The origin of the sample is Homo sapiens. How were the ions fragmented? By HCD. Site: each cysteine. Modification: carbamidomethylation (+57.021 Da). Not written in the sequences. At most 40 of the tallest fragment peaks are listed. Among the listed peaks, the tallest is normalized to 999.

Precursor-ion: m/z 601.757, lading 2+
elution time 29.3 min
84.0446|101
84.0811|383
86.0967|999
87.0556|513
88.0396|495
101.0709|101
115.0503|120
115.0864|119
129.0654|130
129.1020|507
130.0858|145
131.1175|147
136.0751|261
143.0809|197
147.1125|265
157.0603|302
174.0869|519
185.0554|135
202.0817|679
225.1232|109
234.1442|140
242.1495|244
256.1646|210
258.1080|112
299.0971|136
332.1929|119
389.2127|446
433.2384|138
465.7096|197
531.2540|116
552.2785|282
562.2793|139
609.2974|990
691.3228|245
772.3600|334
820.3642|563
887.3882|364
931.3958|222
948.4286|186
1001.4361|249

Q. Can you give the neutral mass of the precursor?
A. Result 1201.499 Da; calc: (m/z − 1.00728) × 2.

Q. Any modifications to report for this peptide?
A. Nope.

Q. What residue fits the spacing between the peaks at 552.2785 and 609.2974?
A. The two peaks differ by 57.0189; this matches glycine (G), residue mass 57.0215.

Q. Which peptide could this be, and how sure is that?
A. NSNDYGYGGQK (firm)

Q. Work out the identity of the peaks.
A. 609.2974 = y6, 202.0817 = b2, 174.0869 = a2, 87.0556 = a1, 129.1020 = y1-H2O, 88.0396 = imm. D, 389.2127 = y4, 84.0811 = imm. K-NH3, 887.3882 = y8, 772.3600 = y7, 552.2785 = y5, 147.1125 = y1, 136.0751 = imm. Y, 1001.4361 = y9, 130.0858 = y1-NH3, 299.0971 = b3-NH3, 185.0554 = b2-NH3, 115.0503 = int(GG), 332.1929 = y3, 84.0446 = imm. Q-NH3, 101.0709 = imm. Q